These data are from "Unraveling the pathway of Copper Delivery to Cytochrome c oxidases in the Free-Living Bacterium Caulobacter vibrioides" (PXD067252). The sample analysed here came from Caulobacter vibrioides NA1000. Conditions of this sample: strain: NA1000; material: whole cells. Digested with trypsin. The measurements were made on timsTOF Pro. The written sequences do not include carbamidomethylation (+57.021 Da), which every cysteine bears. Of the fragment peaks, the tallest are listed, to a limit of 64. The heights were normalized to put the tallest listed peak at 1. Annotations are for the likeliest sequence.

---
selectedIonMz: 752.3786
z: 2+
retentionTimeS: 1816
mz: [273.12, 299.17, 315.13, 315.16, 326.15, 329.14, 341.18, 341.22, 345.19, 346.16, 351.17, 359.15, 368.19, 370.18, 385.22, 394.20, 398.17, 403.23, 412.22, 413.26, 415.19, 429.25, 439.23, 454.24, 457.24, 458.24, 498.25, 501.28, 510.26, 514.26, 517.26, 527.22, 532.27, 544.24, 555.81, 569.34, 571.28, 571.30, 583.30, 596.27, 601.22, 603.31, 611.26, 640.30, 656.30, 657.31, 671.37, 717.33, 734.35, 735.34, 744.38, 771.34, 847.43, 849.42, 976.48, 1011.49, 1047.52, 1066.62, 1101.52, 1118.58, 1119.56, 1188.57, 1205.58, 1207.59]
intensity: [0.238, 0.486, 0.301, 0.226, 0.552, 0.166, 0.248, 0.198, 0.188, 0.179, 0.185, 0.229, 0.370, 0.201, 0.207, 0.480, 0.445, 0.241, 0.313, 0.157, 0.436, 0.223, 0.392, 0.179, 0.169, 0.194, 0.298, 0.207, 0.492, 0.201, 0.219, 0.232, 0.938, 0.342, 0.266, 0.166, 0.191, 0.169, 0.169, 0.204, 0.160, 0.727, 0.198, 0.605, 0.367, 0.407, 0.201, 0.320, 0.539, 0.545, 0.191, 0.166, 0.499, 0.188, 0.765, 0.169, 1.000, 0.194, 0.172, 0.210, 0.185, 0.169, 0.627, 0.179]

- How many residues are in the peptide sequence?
  The peptide has 14 residues.

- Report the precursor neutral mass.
  That works out to 1502.743 Da: (m/z − 1.00728) × 2.

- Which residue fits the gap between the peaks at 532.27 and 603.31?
  Taking the difference yields 71.04, in agreement with alanine (A), residue mass 71.04.

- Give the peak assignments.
  273.12 -> NAS internal, 299.17 -> b3, 368.19 -> b4-H2O, 385.22 -> y3-H2O, 403.23 -> y3, 439.23 -> b5-H2O, 457.24 -> b5, 510.26 -> b6-H2O, 514.26 -> y4-H2O, 532.27 -> y4, 603.31 -> y5, 640.30 -> b7-NH3, 657.31 -> b7, 717.33 -> y6-NH3, 734.35 -> y6, 847.43 -> y7, 976.48 -> y8, 1047.52 -> y9, 1101.52 -> b11, 1188.57 -> y11-NH3, 1205.58 -> y11

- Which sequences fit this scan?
  INASAAELMAEQQK (confidence 0.99)

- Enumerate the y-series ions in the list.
  y3, y4, y5, y6, y7, y8, y9 and y11.

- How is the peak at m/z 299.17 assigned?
  Peak at m/z 299.17, assigned b3: the first 3 residues (INA), charge 1+.

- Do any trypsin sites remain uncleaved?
  No missed sites.